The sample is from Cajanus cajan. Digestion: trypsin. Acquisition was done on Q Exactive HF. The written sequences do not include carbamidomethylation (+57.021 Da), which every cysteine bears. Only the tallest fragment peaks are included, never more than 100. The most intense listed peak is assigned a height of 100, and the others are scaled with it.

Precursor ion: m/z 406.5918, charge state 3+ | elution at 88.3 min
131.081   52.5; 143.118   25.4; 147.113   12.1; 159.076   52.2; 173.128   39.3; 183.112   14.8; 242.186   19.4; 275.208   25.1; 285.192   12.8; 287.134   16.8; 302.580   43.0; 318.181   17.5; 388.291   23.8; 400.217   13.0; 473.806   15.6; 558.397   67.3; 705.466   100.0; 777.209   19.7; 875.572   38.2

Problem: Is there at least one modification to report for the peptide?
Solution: Modifications to report: none.

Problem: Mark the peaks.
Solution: 147.11 = y1, 275.21 = y2, 388.29 = y3, 558.40 = y5, 705.47 = y6, 875.57 = y8, 473.81 = y9++, 400.22 = b5, 183.11 = b2-H2O, 173.13 = a2, 131.08 = int. SA-CO, 159.08 = int. SA, 242.19 = int. LK, 287.13 = int. SAAG, 318.18 = int. GIF

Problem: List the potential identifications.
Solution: LSAAGIFGILKK (very strong)

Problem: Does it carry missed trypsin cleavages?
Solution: Missed sites: 1, after K11.

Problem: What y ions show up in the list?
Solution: y1, y2, y3, y5, y6, y8 and y9.

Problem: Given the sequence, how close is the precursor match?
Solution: With a calculated m/z of 406.5921, the error comes to -0.6 ppm.

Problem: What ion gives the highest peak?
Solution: m/z 705.466 represents y6, namely the last 6 residues (FGILKK), charge 1+.